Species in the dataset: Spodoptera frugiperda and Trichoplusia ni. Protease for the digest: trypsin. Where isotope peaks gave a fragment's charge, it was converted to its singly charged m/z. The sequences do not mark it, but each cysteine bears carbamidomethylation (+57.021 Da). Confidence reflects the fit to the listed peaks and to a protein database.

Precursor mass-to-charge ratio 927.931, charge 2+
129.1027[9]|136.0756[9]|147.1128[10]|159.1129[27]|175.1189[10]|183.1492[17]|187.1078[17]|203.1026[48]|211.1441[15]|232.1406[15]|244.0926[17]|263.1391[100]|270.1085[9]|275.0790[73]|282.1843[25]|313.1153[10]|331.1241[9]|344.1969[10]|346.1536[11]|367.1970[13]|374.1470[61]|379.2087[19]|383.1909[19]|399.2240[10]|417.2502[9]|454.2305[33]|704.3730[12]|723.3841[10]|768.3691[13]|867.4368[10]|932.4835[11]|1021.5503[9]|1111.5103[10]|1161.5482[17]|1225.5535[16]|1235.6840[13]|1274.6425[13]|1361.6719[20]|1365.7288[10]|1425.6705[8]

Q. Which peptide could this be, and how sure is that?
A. SVDQSLNDEVEM(+15.99)IFGR
Estimated confidence: 99%

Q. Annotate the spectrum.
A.
- a_2+, 159.1129
- y_1+, 175.1189
- b_2+, 187.1078
- y_2+, 232.1406
- y_3+, 379.2087
- y_6-CH4SO+, 704.3730
- y_6+, 768.3691
- y_7+, 867.4368
- y_8-CH4SO+, 932.4835
- y_9+, 1111.5103
- y_10-CH4SO+, 1161.5482
- y_10+, 1225.5535
- y_11-CH4SO+, 1274.6425
- y_12-CH4SO+, 1361.6719
- y_12+, 1425.6705